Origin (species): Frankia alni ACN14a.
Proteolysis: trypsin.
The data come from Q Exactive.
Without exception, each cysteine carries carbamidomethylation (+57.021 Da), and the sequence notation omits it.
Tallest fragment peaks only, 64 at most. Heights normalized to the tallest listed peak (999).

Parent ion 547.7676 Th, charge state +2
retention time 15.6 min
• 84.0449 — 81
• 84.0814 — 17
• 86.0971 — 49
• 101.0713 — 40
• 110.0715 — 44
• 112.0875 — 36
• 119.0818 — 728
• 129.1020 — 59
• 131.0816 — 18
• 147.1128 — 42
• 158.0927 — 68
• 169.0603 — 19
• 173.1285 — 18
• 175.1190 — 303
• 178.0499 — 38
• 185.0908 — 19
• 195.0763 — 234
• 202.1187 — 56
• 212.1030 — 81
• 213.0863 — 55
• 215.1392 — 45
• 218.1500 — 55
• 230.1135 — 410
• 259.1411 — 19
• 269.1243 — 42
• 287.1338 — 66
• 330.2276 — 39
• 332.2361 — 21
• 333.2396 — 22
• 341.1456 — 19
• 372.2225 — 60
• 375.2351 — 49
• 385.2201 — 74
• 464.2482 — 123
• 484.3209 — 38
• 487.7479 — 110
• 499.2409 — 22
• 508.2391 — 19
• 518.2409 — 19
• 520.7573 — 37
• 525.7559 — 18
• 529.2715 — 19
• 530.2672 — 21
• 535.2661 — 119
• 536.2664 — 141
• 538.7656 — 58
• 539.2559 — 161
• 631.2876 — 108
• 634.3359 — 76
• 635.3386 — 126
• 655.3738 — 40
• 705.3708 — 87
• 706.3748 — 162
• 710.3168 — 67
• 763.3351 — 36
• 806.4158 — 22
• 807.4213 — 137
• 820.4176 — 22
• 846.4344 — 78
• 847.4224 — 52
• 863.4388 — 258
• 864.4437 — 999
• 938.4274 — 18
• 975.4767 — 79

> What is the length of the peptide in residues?
Residue count: 9.

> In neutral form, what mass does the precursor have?
Take the m/z, subtract 1.00728, multiply what remains by 2, and you get 1093.521 Da.

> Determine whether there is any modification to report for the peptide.
No, none to report.

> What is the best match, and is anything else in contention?
RLDMDSTTR
Estimated confidence: 98%

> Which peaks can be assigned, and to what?
86.0971 = imm. L/I, 112.0875 = imm. R-NH3, 158.0927 = y1-NH3, 175.1190 = y1, 259.1411 = y2-NH3, 385.2201 = b3, 464.2482 = y4, 538.7656 = precursor-H2O(2+), 539.2559 = precursor-NH3(2+), 631.2876 = b5, 710.3168 = y6, 938.4274 = y8
Likely interfering peptide: TQGTAVCTVR (2+, m/z 546.78): 230.1135 = b2, 287.1338 = b3, 375.2351 = y3, 535.2661 = y4, 634.3359 = y5, 705.3708 = y6, 806.4158 = y7, 863.4388 = y8